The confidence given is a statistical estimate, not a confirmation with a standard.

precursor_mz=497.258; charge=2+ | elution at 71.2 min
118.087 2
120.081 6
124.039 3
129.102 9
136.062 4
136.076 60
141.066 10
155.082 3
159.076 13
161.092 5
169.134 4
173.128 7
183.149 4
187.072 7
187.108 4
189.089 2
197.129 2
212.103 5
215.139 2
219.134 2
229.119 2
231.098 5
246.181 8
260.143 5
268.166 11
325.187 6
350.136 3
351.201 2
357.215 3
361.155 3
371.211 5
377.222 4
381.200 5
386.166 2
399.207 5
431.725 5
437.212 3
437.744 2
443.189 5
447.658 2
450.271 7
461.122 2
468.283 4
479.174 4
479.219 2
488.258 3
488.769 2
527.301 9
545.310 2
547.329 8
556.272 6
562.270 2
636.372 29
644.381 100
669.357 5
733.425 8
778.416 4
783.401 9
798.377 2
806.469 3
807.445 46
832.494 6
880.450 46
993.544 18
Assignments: 118.087 is y(1) | 136.076 is Imm-Y | 155.082 is internal PG | 159.076 is a(2) | 187.072 is b(2) | 246.181 is y(2) | 260.143 is internal MK | 268.166 is internal PGL | 350.136 is b(3) | 377.222 is y(3) | 399.207 is internal PGLM | 488.258 is parent-H2O++ | 527.301 is internal PGLMK | 547.329 is y(5) | 644.381 is y(6) | 807.445 is y(7)
Top candidate: GEYPGLMKV
Conf.: near certain
Modified residues: none; Elemental formula: C45H72N10O13S; Intensity explained: 50%; Protein match: Peroxisomal sarcosine oxidase (PIPOX, Q9P0Z9); Residues: 262-270; Residues the ladder does not order: G1-E2, G5-L6

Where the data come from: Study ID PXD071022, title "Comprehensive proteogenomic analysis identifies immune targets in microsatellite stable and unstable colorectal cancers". Biological source: Homo sapiens. The experiment did not involve protease digestion of the sample. Measurements were performed with Orbitrap Ascend as the instrument.